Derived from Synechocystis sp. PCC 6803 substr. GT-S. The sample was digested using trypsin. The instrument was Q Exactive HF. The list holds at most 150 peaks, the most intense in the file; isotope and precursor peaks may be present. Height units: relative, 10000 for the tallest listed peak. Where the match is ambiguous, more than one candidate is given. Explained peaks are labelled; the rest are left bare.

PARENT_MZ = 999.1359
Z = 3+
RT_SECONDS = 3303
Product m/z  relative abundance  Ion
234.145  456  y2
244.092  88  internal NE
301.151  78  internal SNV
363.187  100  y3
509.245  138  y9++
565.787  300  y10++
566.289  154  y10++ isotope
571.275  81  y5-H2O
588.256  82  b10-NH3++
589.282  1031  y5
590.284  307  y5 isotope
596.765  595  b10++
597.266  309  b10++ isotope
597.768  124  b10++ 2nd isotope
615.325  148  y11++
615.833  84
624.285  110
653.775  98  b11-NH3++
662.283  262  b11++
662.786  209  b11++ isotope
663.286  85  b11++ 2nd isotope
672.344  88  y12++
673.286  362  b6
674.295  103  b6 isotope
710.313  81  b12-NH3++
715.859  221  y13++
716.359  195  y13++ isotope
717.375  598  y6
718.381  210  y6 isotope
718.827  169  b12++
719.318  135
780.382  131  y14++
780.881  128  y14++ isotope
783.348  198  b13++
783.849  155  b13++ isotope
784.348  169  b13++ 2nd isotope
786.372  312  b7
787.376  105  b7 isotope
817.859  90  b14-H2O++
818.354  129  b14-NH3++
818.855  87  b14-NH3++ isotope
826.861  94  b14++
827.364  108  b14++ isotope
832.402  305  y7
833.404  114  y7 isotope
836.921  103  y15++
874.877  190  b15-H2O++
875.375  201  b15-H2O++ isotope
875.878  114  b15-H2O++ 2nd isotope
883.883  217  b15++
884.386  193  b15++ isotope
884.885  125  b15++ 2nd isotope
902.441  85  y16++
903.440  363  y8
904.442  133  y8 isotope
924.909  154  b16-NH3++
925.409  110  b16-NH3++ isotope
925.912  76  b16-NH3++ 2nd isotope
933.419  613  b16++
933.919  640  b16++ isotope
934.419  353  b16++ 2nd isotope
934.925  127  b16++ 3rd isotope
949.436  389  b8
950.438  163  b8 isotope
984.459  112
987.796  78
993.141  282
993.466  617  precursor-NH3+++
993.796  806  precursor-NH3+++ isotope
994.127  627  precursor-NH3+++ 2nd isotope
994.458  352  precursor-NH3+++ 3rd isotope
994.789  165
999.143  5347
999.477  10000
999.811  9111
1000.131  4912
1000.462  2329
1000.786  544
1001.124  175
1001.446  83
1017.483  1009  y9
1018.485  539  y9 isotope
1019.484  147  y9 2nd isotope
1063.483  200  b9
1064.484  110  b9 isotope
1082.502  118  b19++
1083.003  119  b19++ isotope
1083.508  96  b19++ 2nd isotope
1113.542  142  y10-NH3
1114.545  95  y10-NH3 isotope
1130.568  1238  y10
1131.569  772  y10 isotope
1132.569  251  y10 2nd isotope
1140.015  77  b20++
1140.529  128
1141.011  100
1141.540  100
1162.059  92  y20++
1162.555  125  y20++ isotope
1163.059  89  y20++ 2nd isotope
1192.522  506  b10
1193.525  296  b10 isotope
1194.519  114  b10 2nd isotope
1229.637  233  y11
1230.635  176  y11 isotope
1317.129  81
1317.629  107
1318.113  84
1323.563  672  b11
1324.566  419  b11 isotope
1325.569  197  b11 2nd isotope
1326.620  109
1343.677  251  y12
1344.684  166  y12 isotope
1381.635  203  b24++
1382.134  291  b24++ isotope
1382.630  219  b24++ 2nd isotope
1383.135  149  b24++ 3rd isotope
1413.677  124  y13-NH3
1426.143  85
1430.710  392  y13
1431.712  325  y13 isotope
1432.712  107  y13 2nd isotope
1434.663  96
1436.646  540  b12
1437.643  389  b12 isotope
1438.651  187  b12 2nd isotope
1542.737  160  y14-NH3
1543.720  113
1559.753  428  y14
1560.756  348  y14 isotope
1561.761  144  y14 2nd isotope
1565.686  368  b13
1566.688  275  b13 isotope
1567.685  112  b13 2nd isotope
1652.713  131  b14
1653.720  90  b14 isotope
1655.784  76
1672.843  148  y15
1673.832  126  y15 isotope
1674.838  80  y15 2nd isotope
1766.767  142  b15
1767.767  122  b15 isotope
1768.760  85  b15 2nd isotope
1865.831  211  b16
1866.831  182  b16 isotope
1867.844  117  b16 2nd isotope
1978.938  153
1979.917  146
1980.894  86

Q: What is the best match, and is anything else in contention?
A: {"TREGNDLYNEMIESNVINADKPEESK": "99%"}

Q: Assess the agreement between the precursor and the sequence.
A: Referenced to the computed m/z of 999.1365, the error is -0.6 ppm.